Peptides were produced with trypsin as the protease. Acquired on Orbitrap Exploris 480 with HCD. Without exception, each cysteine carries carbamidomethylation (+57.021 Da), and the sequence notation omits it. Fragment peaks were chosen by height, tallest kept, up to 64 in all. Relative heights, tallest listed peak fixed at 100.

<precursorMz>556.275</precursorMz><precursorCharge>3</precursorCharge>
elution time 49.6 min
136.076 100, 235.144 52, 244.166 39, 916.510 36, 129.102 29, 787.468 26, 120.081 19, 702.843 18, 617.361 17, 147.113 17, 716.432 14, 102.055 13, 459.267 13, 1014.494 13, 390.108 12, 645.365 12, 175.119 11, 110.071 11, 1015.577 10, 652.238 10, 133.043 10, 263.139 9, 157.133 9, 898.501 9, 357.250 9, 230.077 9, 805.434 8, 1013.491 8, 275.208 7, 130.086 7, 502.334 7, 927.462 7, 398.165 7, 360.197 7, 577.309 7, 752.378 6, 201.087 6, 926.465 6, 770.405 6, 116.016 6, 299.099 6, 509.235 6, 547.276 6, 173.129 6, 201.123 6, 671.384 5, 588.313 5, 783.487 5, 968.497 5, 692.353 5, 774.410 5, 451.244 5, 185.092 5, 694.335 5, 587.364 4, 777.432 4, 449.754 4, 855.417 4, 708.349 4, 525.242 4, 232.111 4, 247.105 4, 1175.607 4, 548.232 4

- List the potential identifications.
  YVDNCVEAVDNLKK
Conf.: secure

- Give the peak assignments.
  immonium E	102.06
y1-H2O	129.10
y1-NH3	130.09
immonium C(cam)	133.04
immonium Y	136.08
y1	147.11
int(EA)	201.09
int(DN)	230.08
a2	235.14
b2	263.14
y2	275.21
int(DNC)	390.11
y8-H2O 2+	449.75
y4	502.33
y10 2+	588.31
y5	617.36
b5	652.24
y12-NH3 2+	694.34
y12 2+	702.84
y6	716.43
y13 2+	752.38
y7	787.47
y8-H2O	898.50
y8	916.51
y9	1015.58
y10	1175.61